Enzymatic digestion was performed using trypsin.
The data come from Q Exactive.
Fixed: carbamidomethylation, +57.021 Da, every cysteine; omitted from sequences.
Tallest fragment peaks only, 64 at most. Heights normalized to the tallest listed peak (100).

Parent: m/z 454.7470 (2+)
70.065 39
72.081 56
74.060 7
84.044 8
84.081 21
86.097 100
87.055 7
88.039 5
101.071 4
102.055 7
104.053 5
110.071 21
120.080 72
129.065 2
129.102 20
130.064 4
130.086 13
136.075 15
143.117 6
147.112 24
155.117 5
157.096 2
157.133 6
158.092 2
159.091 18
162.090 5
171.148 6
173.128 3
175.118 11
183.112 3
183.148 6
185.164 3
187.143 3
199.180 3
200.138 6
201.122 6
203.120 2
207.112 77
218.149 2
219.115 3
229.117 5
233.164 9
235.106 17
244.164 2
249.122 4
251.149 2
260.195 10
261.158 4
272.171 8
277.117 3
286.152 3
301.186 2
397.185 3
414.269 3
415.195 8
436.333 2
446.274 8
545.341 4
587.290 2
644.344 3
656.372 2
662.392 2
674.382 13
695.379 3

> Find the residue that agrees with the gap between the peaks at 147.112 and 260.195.
The match is leucine or isoleucine (L/I): gap 113.083, residue mass 113.084.

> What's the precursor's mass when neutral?
The m/z less the proton mass (1.00728), all multiplied by 2, is 907.479 Da.

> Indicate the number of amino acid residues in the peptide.
A total of 7 residues.

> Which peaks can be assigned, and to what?
147.112 is y(1), 260.195 is y(2), 446.274 is y(3), 545.341 is y(4), 674.382 is y(5), 235.106 is b(2), 129.102 is y(1)-H2O, 130.086 is y(1)-NH3, 656.372 is y(5)-H2O, 207.112 is a(2), 201.122 is int EV-CO, 229.117 is int EV, 249.122 is int FE-CO, 277.117 is int FE, 286.152 is int VW, 397.185 is int EVW-H2O, 415.195 is int EVW, 72.081 is imm V, 84.044 is imm E-H2O, 84.081 is imm K-NH3, 86.097 is imm L/I, 102.055 is imm E, 120.080 is imm F, 159.091 is imm W

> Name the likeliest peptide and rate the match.
SFEVWIK (99%)

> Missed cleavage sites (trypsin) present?
No, none.

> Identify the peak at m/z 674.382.
The ion y(5) accounts for m/z 674.382: the last 5 residues (EVWIK), charge 1+.

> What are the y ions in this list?
y1, y2, y3, y4 and y5.

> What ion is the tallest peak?
The ion observed at m/z 86.097 is imm L/I. It represents the immonium ion of leucine or isoleucine.